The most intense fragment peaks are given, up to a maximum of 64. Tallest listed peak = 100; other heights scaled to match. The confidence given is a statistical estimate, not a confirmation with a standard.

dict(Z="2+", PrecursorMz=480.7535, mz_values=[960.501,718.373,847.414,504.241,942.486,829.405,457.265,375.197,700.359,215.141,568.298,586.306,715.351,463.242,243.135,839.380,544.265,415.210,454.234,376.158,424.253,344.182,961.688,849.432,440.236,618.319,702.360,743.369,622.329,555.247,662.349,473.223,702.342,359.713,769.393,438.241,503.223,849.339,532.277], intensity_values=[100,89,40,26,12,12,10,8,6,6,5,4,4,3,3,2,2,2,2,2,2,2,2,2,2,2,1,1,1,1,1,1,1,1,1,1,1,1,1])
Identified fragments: a2 215.141, b2 243.135, EK(+86.04) internal 344.182, y3 375.197, y6-H2O++ 415.210, b3-NH3 440.236, b3 457.265, EK(+86.04)E internal 473.223, y4 504.241, K(+86.04)EEA internal 544.265, b4-H2O 568.298, b4 586.306, y5-H2O 700.359, b5 715.351, y5 718.373, y6-H2O 829.405, y6 847.414, parent 960.501
First choice: LEK(+86.04)EEAR
Confidence: 0.90
Competing matches: -
Modifications: hydroxyisobutyrylation on K3; Monoisotopic mass: 959.4924 Da; Matched intensity: 88%; Bonds covered: 5 of 6; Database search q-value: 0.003; Source protein: cAMP-dependent protein kinase type I-alpha regulatory subunit (Prkar1a, Q9DBC7); Protein positions: 57-63; Taxon: Mus musculus; Precursor neutral mass: 959.492 Da; Stretches of unproven order: A6-R7

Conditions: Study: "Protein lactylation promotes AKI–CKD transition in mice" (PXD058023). Sample: Mus musculus. The sample: material: kidney. The enzyme used for digestion was trypsin. The measurements were made on timsTOF Pro. Multiply charged fragments may be listed at their singly charged m/z, since the data were charge-deconvoluted.